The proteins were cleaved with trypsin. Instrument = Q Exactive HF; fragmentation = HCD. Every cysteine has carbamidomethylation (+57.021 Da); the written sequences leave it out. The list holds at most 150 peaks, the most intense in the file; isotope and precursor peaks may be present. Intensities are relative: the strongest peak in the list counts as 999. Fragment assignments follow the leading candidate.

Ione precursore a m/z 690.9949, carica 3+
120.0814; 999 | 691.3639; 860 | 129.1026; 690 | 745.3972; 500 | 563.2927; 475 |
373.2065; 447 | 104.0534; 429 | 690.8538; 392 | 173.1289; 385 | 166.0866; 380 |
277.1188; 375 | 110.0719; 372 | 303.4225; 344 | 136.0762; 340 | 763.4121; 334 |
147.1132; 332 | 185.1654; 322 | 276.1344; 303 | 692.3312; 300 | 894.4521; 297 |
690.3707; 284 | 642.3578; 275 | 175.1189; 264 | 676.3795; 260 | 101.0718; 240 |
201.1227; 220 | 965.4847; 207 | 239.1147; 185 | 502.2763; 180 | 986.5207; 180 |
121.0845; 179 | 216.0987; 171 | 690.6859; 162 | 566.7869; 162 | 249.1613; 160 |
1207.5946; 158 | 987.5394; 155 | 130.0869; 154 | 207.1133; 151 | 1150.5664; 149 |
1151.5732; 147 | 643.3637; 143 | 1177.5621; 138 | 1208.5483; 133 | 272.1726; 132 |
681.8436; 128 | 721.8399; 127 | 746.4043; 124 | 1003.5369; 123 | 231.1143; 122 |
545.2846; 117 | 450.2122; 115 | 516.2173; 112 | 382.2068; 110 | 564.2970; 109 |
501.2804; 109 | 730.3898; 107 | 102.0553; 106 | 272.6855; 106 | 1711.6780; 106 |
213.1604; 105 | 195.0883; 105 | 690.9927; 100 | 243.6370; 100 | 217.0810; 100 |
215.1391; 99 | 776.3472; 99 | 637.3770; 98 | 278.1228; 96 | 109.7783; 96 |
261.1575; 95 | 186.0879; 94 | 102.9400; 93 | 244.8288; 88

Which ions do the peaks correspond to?
166.0866,y1
239.1147,b2
450.2122,b5
563.2927,b6
676.3795,b7
763.4121,b8
382.2068,b8(2+)
894.4521,b9
965.4847,b10
1150.5664,b12
1207.5946,b13
276.1344,y2-H2O
277.1188,y2-NH3
545.2846,b6-H2O
745.3972,b8-H2O
373.2065,b8-H2O(2+)
566.7869,b12-H2O(2+)
690.9927,prec(3+)
173.1289,int(LS-CO)
186.0879,int(AN)
201.1227,int(LS)
216.0987,int(NT)
101.0718,immonium Q
104.0534,immonium M
110.0719,immonium H
120.0814,immonium F
121.0845,immonium F 13C
278.1228,y2-NH3 13C
564.2970,b6 13C
746.4043,b8-H2O 13C
1151.5732,b12 13C

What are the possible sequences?
HTGPGILSMANAGPNTNGSQF 0.99